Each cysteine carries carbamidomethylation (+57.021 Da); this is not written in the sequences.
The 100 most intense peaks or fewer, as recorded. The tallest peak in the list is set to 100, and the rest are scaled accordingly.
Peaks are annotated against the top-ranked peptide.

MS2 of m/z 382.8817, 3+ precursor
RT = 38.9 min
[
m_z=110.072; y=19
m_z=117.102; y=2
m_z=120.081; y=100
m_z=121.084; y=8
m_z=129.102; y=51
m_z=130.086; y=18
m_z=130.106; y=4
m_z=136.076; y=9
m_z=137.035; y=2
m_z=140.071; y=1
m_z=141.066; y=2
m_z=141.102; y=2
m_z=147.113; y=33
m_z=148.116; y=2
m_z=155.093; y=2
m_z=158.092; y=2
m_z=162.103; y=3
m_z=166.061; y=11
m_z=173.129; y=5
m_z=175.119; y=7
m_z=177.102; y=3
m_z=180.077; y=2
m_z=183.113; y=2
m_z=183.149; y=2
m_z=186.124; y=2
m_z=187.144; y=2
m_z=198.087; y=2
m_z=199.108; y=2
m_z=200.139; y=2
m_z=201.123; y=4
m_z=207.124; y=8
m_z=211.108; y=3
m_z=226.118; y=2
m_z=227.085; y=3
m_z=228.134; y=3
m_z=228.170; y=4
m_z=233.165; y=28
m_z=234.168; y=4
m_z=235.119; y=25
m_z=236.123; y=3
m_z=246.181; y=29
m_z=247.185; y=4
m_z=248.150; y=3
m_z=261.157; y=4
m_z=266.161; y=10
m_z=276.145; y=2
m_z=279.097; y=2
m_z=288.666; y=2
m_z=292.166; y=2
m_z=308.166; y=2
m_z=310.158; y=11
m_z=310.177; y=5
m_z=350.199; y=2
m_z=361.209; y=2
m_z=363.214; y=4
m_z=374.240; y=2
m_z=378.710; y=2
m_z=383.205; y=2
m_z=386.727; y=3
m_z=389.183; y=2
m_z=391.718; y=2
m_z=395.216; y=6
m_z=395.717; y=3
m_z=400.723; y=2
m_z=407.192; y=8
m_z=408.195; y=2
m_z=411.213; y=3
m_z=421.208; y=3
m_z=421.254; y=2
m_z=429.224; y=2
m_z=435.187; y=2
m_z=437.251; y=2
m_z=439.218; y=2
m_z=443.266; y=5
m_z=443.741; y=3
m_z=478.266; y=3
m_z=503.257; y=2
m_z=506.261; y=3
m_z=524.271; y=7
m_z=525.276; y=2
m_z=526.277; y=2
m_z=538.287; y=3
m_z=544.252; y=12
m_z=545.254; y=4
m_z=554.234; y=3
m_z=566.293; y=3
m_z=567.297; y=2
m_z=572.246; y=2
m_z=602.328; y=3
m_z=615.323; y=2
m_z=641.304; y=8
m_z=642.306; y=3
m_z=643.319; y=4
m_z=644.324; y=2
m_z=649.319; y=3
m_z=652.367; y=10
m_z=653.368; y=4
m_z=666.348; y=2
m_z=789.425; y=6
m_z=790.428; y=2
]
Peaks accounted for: 147.113 (y1), 246.181 (y2), 361.209 (y3), 524.271 (y4), 652.367 (y5), 789.425 (y6), 395.216 (y6^2), 443.741 (y7^2), 261.157 (b2), 129.102 (y1-H2O), 130.086 (y1-NH3), 228.170 (y2-H2O), 506.261 (y4-H2O), 233.165 (a2), 207.124 (internal-PH-CO), 235.119 (internal-PH), 266.161 (internal-HK), 279.097 (internal-YD), 292.166 (internal-KY), 363.214 (internal-PHK), 407.192 (internal-KYD), 429.224 (internal-HKY), 526.277 (internal-PHKY), 544.252 (internal-HKYD), 641.304 (internal-PHKYD), 110.072 (Imm-H), 120.081 (Imm-F), 136.076 (Imm-Y), 121.084 (Imm-F+i), 130.106 (y1-H2O+i), 148.116 (y1+i), 234.168 (a2+i), 236.123 (internal-PH+i), 247.185 (y2+i), 395.717 (y6^2+i), 408.195 (internal-KYD+i), 525.276 (y4+i), 545.254 (internal-HKYD+i), 642.306 (internal-PHKYD+i), 653.368 (y5+i), 790.428 (y6+i)
Peptide candidates:
* FLPHKYDVK	near certain, 99%
Modified residues: none
Bond coverage: 7 of 8
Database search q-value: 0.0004
Source protein: Tyrosine-protein kinase BAZ1B (Baz1b, Q9Z277)
Species: Mus musculus
Residues the ladder does not order: F1-L2

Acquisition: Biological source: Mus musculus. Digestion was done with trypsin. Measured on LTQ Orbitrap (HCD).